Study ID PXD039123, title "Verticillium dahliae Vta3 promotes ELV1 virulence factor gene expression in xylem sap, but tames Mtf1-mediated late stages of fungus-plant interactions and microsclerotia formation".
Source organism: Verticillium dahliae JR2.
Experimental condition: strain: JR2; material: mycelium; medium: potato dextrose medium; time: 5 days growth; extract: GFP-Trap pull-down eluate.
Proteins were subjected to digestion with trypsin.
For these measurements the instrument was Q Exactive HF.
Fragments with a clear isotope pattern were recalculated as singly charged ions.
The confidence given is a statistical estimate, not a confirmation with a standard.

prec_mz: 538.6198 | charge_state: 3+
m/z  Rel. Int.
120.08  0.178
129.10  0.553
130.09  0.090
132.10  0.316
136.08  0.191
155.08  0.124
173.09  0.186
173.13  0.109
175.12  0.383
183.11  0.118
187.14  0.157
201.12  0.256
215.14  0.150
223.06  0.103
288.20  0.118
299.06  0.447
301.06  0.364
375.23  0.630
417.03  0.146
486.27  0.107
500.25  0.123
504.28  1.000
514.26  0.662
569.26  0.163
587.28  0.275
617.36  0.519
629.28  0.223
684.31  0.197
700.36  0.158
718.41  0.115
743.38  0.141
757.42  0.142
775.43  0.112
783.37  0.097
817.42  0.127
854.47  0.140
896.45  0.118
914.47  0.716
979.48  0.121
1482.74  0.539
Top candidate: LDLREDPGTLESLR - confident, 99%
Formula: C68H116N20O25 | Calculated mass: 1612.8420 Da | Precursor mass error: -2.8 ppm | Explained intensity: 52% | Bond coverage: 7 of 13 | From protein: Ras-like protein (RAC1, W8RD46) | Residues: 122-135 | Protein's organism: Verticillium dahliae | Measured neutral mass: 1612.838 Da | Residues whose order the peaks leave open: L1-P7
Marked peaks: 175.12 -> y1 | 288.20 -> y2 | 375.23 -> y3 | 504.28 -> y4 | 617.36 -> y5 | 718.41 -> y6 | 775.43 -> y7 | 896.45 -> b8 | 486.27 -> y4-H2O | 757.42 -> y7-H2O | 854.47 -> y8-H2O | 1482.74 -> y13-H2O | 979.48 -> b9-H2O | 201.12 -> a2 | 155.08 -> internal PG | 187.14 -> internal TL-CO | 215.14 -> internal TL | 514.26 -> internal DLRE